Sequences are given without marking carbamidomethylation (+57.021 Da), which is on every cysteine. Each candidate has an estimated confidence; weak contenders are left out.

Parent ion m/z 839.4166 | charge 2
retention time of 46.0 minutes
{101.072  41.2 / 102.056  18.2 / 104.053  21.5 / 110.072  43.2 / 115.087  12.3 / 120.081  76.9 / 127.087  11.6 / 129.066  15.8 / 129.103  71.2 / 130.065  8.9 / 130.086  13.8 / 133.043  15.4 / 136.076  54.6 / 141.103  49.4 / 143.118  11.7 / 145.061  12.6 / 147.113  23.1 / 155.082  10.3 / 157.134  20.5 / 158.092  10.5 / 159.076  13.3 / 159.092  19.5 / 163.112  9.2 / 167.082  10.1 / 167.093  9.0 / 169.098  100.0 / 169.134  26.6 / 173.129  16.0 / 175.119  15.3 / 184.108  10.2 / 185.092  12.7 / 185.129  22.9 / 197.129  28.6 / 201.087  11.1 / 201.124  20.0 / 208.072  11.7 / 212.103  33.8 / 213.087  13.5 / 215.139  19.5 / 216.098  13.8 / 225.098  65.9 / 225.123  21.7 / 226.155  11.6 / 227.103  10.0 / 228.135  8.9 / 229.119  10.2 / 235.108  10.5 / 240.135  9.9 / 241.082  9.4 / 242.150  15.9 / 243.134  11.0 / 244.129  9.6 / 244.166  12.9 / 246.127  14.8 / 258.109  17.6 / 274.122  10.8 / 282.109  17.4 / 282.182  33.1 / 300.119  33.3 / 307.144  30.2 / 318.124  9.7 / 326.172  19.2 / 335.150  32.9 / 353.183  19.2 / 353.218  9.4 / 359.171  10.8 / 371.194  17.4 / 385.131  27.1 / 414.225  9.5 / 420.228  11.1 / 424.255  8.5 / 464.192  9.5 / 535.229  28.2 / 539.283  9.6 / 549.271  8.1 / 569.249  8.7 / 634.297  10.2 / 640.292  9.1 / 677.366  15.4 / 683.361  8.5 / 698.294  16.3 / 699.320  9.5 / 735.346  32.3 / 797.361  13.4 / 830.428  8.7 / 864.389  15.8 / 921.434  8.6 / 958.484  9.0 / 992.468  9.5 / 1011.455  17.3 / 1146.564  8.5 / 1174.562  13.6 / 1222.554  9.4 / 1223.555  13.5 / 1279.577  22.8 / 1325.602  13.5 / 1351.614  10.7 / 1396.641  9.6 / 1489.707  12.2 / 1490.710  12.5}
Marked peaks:
mz,ion
147.113,y1
307.144,y2
420.228,y3
549.271,y4
677.366,y5
921.434,y7
992.468,y8
1325.602,y11
1396.641,y12
169.098,b2
282.182,b3
353.218,b4
424.255,b5
539.283,b6
129.103,y1-H2O
130.086,y1-NH3
141.103,a2
258.109,int. AAD
371.194,int. LAAD
102.056,imm(E)
120.081,imm(F)
133.043,imm(C(cam))
Putative peptide: PALAADFAEDKEICK, probability 99%
PTMs: only the fixed ones | Calculated mass: 1676.8080 Da | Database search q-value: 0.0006 | Species: Equus caballus | Order not shown by the fragments: P1-A2, E9-D10

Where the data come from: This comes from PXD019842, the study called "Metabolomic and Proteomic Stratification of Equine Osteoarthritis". Derived from Equus caballus. Sample details: material: synovial fluid; extract: native (no depletion). Digestion was done with trypsin. MS/MS acquired on Q Exactive.